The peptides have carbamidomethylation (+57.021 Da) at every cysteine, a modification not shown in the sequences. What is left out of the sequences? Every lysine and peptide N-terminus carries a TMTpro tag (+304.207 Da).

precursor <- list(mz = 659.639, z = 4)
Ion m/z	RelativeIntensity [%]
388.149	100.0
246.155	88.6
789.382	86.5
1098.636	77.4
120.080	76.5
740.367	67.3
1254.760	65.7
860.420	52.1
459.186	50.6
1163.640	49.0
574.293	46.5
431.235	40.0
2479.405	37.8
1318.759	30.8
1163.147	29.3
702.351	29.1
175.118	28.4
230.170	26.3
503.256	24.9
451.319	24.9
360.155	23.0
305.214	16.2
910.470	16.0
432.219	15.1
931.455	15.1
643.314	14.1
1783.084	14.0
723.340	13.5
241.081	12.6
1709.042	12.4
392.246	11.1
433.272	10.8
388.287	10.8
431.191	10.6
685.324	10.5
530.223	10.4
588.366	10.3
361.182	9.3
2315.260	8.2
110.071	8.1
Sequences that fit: {"AKIQDKEGIPPDQQR": "high"}
Theoretical neutral mass: 2634.5275 Da
Explained intensity: 17%
Backbone bonds with an ion: 6 of 14
Interpreted peaks: 175.118 is y1 | 305.214 is whole tag | 431.235 is y3 | 643.314 is y5 | 723.340 is y6-NH3 | 740.367 is y6 | 910.470 is y8 | 1709.042 is b7-NH3 | 1783.084 is b8

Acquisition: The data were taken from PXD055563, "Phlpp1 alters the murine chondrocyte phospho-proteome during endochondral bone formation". Taxonomy: Mus musculus. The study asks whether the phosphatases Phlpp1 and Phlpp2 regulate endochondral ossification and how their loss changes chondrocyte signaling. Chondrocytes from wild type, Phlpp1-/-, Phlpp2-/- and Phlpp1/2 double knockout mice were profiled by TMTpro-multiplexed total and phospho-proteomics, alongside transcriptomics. Conditions of this sample: material: chondrocytes; extract: total protein (unenriched); fraction: 10. The protease used was trypsin. MS/MS acquired on Orbitrap Fusion Lumos.